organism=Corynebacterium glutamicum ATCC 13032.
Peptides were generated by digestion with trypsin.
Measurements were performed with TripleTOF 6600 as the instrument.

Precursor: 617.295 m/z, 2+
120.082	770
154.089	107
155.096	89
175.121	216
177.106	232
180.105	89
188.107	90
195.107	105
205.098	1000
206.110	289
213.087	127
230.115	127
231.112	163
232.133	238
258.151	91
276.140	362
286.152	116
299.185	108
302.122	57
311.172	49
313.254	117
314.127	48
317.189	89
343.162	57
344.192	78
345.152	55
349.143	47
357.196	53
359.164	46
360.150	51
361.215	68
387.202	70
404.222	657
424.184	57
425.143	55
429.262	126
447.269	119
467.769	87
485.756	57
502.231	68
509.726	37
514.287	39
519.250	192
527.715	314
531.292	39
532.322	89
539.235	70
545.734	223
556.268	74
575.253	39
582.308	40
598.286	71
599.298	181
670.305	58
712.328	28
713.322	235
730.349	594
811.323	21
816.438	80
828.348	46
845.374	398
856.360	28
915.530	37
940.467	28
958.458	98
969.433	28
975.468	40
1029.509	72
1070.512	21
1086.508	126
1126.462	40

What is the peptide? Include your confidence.
#1 FGALDNPDTQR (0.99)

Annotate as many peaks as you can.
120.08: immonium F
175.12: y1
205.10: b2
213.09: int(PD)
230.12: int(TQ)
286.15: y2-NH3
343.16: int(LDN)
387.20: y3-NH3
404.22: y3
502.23: y4-NH3
519.25: y4
598.29: y5-H2O
712.33: y6-H2O
713.32: y6-NH3
730.35: y6
828.35: y7-NH3
845.37: y7
940.47: y8-H2O
958.46: y8
1029.51: y9
1086.51: y10